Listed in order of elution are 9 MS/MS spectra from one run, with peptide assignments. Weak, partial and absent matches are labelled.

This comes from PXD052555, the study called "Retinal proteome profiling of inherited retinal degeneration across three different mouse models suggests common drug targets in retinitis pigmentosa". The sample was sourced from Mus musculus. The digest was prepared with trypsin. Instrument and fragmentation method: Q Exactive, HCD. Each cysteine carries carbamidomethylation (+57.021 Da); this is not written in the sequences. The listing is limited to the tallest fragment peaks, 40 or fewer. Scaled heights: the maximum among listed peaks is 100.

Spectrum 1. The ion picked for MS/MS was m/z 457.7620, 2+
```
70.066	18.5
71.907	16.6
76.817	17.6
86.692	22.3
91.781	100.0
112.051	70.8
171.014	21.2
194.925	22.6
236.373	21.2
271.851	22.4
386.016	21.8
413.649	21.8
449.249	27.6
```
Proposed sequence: no confident match
Observed mass: 913.509 Da

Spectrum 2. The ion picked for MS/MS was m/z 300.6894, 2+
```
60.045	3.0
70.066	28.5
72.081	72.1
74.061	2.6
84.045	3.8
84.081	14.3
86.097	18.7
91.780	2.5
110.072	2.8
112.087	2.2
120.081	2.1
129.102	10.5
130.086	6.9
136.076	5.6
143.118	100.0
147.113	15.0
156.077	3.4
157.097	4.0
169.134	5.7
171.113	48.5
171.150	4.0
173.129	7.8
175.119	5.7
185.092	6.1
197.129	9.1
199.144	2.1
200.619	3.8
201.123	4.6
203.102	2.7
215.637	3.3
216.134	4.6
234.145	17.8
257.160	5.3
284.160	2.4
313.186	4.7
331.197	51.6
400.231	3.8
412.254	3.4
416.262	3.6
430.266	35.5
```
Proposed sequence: unassigned
Observed mass: 599.364 Da

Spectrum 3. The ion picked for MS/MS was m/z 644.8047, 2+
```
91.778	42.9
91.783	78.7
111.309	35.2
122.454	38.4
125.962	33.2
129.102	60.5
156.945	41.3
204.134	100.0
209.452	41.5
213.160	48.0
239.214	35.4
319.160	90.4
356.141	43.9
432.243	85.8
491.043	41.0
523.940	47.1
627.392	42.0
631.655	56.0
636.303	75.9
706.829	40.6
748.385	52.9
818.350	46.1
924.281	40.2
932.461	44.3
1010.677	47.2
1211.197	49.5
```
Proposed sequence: no confident match
Observed mass: 1287.595 Da

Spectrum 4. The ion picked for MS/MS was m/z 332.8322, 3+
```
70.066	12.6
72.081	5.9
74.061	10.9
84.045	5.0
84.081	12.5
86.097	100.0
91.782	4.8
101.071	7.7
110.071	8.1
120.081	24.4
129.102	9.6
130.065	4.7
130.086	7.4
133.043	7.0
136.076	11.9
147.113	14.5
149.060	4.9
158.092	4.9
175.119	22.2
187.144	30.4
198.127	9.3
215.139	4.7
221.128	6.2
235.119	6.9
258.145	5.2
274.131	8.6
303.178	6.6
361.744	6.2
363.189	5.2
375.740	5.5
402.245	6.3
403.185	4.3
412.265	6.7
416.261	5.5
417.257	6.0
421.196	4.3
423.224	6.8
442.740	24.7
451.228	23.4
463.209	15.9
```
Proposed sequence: not identified
Observed mass: 995.475 Da

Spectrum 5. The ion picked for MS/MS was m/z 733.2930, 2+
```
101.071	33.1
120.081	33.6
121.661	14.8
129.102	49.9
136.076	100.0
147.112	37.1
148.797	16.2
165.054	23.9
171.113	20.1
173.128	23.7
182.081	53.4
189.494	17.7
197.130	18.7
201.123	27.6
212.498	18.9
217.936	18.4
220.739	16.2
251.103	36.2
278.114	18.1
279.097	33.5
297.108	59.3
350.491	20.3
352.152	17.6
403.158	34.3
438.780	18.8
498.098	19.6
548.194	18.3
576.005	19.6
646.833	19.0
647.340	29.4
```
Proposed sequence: no confident match
Observed mass: 1464.571 Da

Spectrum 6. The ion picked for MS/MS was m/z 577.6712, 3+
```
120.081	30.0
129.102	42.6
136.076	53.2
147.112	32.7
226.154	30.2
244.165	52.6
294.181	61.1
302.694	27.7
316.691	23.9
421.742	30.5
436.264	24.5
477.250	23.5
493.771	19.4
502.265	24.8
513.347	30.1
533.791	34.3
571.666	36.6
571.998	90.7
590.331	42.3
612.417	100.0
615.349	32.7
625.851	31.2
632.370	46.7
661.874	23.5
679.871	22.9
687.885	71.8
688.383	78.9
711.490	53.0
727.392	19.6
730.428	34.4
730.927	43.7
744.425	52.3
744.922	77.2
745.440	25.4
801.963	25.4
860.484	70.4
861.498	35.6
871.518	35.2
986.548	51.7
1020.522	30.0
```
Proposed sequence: none found
Observed mass: 1729.992 Da

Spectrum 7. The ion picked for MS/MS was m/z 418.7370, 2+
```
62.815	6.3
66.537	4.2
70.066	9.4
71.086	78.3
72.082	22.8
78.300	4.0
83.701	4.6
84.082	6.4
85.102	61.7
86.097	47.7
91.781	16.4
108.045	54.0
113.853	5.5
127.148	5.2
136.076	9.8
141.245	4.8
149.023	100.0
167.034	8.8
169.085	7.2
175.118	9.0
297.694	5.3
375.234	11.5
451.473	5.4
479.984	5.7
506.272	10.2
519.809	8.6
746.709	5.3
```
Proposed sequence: unassigned
Observed mass: 835.459 Da

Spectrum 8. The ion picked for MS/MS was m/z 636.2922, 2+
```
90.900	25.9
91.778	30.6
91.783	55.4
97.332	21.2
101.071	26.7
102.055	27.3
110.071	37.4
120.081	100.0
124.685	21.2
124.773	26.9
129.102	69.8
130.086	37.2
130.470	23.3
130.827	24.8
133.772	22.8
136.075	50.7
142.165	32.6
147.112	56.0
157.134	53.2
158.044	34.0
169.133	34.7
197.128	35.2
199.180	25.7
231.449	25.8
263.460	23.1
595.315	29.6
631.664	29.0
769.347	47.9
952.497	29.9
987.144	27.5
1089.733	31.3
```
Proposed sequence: unidentified
Observed mass: 1270.570 Da

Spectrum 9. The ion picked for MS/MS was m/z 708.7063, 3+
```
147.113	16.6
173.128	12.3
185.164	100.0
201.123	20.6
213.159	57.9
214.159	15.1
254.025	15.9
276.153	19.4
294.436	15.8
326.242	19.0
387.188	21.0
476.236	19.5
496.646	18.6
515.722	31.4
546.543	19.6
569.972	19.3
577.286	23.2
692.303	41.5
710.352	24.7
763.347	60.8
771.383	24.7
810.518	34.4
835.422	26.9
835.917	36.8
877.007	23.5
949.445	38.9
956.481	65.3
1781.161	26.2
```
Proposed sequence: unknown
Observed mass: 2123.097 Da